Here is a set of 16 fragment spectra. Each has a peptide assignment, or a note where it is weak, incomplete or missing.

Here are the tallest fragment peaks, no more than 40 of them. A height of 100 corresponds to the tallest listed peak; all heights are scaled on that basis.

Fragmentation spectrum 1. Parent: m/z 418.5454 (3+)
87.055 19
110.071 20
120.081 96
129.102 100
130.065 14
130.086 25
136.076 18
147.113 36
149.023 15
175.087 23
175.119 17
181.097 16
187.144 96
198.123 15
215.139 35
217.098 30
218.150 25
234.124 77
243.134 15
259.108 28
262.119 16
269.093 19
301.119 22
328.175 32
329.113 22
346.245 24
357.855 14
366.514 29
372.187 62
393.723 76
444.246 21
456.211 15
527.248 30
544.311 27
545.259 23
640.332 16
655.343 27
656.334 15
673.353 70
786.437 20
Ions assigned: no assignments
Proposed peptides: no peptide assigned

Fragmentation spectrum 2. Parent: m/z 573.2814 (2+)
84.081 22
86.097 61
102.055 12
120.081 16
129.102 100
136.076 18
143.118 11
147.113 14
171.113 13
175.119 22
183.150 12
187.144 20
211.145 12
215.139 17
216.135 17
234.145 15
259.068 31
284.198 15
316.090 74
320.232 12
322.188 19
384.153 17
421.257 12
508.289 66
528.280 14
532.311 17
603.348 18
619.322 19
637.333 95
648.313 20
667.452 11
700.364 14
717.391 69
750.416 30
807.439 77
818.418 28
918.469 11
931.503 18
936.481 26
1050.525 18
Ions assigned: no assignments
Proposed peptides: unidentified

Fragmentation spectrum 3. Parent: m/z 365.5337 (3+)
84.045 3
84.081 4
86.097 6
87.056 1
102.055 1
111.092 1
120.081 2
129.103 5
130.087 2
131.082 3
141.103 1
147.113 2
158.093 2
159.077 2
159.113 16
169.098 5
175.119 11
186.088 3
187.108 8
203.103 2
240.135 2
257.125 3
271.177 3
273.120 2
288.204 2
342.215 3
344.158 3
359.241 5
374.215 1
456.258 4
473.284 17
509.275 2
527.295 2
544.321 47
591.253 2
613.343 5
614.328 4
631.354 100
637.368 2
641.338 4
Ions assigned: 175.119 -> y1 +R; 288.204 -> y2 +L; 359.241 -> y3 +A; 473.284 -> y4 +N; 544.321 -> y5 +A; 158.093 -> y1-NH3; 271.177 -> y2-NH3; 342.215 -> y3-NH3; 456.258 -> y4-NH3; 527.295 -> y5-NH3; 613.343 -> y6-H3PO4; 637.368 -> b6-H3PO4; 257.125 -> internal ANA; 84.081 -> immonium K-NH3; 86.097 -> immonium L/I; 87.056 -> immonium N
Proposed peptides:
- [Acetyl]-IKVS[Phospho]ANALR as its M+1 isotope - confident, 99%

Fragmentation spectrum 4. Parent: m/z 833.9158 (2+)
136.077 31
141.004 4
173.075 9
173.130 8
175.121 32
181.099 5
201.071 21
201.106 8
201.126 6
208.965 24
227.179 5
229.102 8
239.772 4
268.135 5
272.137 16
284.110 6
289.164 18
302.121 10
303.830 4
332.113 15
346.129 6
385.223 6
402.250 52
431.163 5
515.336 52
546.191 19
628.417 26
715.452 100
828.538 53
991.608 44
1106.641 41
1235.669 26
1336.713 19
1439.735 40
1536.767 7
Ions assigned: no assignments
Proposed peptides: not identified

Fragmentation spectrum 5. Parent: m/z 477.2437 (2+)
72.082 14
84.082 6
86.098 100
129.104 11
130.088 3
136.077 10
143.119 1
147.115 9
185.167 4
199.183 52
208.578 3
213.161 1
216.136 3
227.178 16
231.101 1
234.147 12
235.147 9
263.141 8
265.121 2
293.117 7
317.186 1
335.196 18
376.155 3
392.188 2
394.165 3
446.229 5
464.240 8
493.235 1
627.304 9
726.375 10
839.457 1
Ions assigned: no assignments
Proposed peptides: unidentified

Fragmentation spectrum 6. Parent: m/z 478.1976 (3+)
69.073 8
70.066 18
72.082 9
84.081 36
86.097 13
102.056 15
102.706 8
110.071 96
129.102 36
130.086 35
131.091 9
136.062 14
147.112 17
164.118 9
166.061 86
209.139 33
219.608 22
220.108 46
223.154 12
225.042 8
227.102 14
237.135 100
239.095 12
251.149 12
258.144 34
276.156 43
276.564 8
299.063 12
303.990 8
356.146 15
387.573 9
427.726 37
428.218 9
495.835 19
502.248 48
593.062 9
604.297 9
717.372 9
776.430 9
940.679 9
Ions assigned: no assignments
Proposed peptides: no confident match

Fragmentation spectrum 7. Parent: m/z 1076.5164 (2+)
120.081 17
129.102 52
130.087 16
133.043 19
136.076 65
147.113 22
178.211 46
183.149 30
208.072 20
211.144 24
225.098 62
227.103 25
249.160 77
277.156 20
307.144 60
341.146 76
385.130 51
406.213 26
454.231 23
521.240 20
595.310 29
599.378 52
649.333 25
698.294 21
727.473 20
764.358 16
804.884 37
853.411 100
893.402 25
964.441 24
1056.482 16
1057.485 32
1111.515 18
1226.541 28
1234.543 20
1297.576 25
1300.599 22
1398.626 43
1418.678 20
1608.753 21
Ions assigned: no assignments
Proposed peptides: unidentified

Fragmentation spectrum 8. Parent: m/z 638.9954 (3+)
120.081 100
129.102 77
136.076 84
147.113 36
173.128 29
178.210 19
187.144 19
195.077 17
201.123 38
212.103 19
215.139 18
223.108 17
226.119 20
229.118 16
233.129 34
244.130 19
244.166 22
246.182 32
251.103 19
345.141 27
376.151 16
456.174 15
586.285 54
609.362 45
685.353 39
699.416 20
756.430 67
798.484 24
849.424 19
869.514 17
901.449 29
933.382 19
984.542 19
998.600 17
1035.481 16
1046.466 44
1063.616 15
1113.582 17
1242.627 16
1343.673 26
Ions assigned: no assignments
Proposed peptides: unknown

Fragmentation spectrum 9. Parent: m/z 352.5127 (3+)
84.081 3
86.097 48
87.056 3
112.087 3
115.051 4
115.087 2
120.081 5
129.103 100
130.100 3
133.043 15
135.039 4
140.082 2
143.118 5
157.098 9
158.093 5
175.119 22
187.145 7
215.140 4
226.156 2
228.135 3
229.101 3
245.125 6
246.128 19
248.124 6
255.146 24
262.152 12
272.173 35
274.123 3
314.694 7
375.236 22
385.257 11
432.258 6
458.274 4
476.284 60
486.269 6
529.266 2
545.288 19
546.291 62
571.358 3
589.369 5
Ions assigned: no assignments
Proposed peptides: no peptide assigned

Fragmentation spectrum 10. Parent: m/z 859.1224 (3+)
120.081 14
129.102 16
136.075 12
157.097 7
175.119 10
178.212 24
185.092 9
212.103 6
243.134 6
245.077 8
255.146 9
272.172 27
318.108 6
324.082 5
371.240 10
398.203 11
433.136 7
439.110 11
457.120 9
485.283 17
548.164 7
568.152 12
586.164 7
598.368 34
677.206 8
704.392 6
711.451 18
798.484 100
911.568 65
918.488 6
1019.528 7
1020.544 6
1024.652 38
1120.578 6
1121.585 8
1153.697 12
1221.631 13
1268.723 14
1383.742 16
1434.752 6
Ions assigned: 175.119 -> y1 +R; 272.172 -> y2 +P; 371.240 -> y3 +V; 485.283 -> y4 +N; 598.368 -> y5 +L; 711.451 -> y6 +I; 798.484 -> y7 +S; 911.568 -> y8 +L; 1024.652 -> y9 +L; 1153.697 -> y10 +E; 1268.723 -> y11 +D; 1383.742 -> y12 +D; 255.146 -> y2-NH3; 243.134 -> internal LE; 245.077 -> internal DE
Proposed peptides:
- LLNIKT[Phospho]LEWDDELLSILNVPR as its M+1 isotope - likely, 75%
- LLN[Deamidated]IKT[Phospho]LEWDDELLSILNVPR - unlikely, 25%
Deamidation and a 13C precursor both add about 1 Da.

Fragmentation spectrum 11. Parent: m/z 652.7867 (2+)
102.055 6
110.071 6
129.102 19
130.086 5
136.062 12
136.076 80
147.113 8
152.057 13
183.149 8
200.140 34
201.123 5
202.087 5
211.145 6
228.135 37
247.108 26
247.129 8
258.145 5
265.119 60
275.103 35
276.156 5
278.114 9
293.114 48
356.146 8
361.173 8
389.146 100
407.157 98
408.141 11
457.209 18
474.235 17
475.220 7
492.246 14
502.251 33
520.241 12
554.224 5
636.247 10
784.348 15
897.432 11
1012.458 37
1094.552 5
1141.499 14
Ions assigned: no assignments
Proposed peptides: no peptide assigned

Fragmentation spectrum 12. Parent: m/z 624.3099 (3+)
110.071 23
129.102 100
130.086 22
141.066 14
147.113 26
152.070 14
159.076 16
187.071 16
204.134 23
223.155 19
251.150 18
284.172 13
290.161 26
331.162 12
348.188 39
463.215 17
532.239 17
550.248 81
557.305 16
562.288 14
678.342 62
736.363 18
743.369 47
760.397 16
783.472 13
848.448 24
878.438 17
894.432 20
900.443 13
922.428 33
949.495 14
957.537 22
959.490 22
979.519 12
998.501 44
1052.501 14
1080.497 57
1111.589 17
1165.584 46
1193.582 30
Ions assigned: no assignments
Proposed peptides: unassigned

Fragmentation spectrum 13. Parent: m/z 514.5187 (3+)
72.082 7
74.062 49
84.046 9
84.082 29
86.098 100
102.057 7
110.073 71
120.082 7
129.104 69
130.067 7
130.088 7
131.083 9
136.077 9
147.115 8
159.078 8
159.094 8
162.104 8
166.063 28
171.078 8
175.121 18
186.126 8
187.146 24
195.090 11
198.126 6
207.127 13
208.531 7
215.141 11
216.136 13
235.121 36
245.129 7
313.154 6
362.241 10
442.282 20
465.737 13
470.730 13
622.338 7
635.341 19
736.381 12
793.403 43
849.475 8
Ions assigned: no assignments
Proposed peptides: no peptide assigned

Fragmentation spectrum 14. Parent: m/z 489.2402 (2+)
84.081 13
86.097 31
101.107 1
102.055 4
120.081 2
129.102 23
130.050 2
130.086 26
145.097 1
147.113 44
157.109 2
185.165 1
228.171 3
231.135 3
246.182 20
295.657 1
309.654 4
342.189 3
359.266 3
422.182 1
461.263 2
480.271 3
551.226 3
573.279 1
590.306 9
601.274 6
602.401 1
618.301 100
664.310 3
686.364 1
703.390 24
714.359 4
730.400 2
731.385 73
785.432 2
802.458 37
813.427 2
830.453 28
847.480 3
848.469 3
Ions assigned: 147.113 -> y1 +K; 246.182 -> y2 +V; 359.266 -> y3 +I; 129.102 -> y1-H2O; 130.086 -> y1-NH3; 228.171 -> y2-H2O; 101.107 -> a1; 84.081 -> immonium K-NH3; 86.097 -> immonium L/I
Proposed peptides:
- KT[Phospho]KT[Phospho]IVK - confident, 99%

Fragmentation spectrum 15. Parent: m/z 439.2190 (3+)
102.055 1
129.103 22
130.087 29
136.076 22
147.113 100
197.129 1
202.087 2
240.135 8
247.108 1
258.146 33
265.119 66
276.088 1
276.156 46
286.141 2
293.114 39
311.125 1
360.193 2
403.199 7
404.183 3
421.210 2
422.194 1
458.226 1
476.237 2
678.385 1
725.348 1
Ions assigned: no assignments
Proposed peptides: no confident match

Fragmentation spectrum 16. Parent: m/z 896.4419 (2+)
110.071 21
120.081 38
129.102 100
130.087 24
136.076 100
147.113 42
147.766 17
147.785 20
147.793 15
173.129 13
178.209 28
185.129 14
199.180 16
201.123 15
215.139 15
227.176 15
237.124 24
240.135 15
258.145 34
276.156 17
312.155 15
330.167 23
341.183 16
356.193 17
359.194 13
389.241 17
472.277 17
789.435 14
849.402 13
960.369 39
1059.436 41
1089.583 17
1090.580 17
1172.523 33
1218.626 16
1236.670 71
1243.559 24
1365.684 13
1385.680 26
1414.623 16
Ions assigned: no assignments
Proposed peptides: unassigned

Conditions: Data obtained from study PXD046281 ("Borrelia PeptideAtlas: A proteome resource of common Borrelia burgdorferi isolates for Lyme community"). In terms of species, the sample is from Borreliella burgdorferi. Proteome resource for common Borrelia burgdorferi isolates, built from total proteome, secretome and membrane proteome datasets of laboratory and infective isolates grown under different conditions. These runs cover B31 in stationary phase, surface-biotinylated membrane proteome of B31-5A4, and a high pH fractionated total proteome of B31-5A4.